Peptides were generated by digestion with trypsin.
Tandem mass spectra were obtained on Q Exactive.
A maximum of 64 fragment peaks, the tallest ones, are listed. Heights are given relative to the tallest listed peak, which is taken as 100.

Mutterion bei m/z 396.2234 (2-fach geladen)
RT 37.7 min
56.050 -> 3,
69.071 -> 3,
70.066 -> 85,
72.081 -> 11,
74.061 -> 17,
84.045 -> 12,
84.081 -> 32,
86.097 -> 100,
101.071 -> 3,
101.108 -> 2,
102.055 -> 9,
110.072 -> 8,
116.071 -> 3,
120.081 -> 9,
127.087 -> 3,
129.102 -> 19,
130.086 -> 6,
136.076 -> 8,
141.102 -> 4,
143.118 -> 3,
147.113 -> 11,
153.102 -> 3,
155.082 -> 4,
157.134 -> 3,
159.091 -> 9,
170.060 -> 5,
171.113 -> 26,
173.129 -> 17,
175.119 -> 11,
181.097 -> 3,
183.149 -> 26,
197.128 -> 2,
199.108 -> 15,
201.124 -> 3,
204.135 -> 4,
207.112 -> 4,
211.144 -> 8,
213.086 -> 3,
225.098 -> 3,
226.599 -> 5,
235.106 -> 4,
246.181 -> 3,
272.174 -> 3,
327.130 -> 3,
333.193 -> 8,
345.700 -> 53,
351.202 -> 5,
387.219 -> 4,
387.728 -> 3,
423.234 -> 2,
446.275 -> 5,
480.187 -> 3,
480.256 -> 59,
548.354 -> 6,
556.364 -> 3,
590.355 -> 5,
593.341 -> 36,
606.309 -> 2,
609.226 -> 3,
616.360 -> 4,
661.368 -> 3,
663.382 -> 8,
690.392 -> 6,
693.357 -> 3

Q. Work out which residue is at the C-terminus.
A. Residue: arginine (R).

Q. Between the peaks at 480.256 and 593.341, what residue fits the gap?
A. Gap of 113.085 observed, consistent with residue mass 113.084 for leucine or isoleucine (L/I).

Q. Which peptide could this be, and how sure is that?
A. TPIGFTR - firm, 99%

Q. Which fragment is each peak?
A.
86.097,imm L/I
70.066,imm P
480.256,y4
345.700,y6^2
593.341,y5
183.149,int. PI-28
171.113,a2
74.061,a1
199.108,b2
175.119,y1
120.081,imm F
211.144,int. PI
690.392,y6
351.202,b4-18
387.219,precursor-18^2
181.097,b2-18
423.234,y3

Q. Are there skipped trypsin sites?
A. Count: 0.

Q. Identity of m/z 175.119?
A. The ion y1 accounts for m/z 175.119: the last residue (R), charge 1+.